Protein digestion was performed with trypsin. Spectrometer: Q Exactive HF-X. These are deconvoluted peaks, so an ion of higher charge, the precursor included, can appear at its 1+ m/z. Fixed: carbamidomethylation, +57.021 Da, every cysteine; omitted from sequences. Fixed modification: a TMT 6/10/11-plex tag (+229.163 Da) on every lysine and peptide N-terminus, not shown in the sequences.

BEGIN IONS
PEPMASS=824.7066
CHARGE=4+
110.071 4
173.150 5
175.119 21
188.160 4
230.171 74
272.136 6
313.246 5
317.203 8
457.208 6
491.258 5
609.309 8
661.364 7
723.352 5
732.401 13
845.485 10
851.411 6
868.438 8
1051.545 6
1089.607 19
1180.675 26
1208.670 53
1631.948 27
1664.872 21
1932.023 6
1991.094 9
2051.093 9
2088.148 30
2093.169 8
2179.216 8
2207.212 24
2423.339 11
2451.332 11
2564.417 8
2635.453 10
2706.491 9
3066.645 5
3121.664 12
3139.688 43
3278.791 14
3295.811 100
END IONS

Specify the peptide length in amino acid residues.
23 residues.

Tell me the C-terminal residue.
R = arginine.

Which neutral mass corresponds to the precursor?
3294.797 Da = 4 × (m/z − 1.00728).

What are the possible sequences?
  SYENQKPPFDAKNPFLAAVTTNR 99%

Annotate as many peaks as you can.
y1 (175.119), intact tag (230.171), y2-NH3 (272.136), b1 (317.203), PPFD internal (457.208), y4 (491.258), b3 (609.309), y6 (661.364), b4 (723.352), y7 (732.401), y8 (845.485), b5 (851.411), y10 (1089.607), a6 (1180.675), b6 (1208.670), y13 (1631.948), b10 (1664.872), y16 (1991.094), y17 (2088.148), b12 (2093.169), a13 (2179.216), b13 (2207.212), a15 (2423.339), b15 (2451.332), b16 (2564.417), b17 (2635.453), b18 (2706.491), p (3295.811)

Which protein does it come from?
NADPH--cytochrome P450 reductase (POR, P16435), residues 268 to 290.

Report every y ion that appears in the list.
y1, y4, y6, y7, y8, y10, y13, y16 and y17.